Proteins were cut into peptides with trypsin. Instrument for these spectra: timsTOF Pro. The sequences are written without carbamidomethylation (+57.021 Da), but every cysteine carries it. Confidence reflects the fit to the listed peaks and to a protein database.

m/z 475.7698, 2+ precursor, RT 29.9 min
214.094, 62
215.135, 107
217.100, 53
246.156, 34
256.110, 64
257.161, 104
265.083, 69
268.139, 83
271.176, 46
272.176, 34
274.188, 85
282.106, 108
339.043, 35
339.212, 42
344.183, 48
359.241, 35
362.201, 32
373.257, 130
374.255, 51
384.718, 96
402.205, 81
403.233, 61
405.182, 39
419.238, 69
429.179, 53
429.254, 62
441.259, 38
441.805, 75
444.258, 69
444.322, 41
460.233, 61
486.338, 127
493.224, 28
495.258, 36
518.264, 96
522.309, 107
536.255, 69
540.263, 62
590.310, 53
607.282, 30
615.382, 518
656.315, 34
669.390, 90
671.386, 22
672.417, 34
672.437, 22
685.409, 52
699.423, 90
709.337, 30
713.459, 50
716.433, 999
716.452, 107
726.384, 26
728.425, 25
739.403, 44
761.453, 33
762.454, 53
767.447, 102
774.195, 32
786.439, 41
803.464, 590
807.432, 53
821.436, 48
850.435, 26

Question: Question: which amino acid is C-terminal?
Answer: Arginine [R].

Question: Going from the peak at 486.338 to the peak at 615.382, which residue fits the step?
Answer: Observed difference: 129.044. Matching residue: glutamate (E). Residue mass: 129.043.

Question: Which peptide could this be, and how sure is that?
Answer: FSTELVVR (0.99)

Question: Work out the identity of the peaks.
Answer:
217.10: b2-H2O+
257.16: y2-NH3+
274.19: y2+
344.18: internal-TEL
373.26: y3+
486.34: y4+
615.38: y5+
716.43: y6+
786.44: y7-NH3+
803.46: y7+

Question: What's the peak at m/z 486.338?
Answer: That peak, m/z 486.338, is y4+: the last 4 residues (LVVR), charge 1+.

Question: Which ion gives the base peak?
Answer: The peak at m/z 716.433 belongs to y6+, i.e. the last 6 residues (TELVVR), charge 1+.

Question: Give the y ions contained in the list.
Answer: y2, y3, y4, y5, y6 and y7.

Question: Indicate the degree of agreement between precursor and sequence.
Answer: Calculation gives m/z 475.7689, hence an error of +1.9 ppm.